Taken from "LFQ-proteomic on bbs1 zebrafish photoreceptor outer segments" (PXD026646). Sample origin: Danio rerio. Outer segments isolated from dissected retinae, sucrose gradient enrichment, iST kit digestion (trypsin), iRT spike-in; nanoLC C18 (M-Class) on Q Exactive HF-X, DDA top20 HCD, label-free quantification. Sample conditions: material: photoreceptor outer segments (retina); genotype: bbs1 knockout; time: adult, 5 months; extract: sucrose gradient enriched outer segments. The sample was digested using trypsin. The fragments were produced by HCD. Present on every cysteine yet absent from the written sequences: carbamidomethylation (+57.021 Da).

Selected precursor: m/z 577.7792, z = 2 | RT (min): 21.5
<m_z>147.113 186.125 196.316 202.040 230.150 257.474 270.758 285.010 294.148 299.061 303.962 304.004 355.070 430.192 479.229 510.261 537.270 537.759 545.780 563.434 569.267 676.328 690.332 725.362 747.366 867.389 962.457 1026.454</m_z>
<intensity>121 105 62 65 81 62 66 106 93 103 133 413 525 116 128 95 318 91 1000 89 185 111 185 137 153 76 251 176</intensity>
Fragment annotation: 147.113 -> y1; 294.148 -> y2; 479.229 -> y4; 725.362 -> y6; 1026.454 -> y9; 186.125 -> b2; 430.192 -> b4; 676.328 -> b6; 747.366 -> b7; 230.150 -> y2-CH4SO; 962.457 -> y9-CH4SO; 545.780 -> parent-CH4SO 2+; 569.267 -> parent-NH3 2+
Ranking:
- KGEDFVANM[Oxidation]K (very high, 99%)
Precursor error: +0.1 ppm | Matched intensity: 53% | Bonds covered: 7 of 9 | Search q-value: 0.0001 | Order not fixed by the main ion series: E3-D4, F5-V6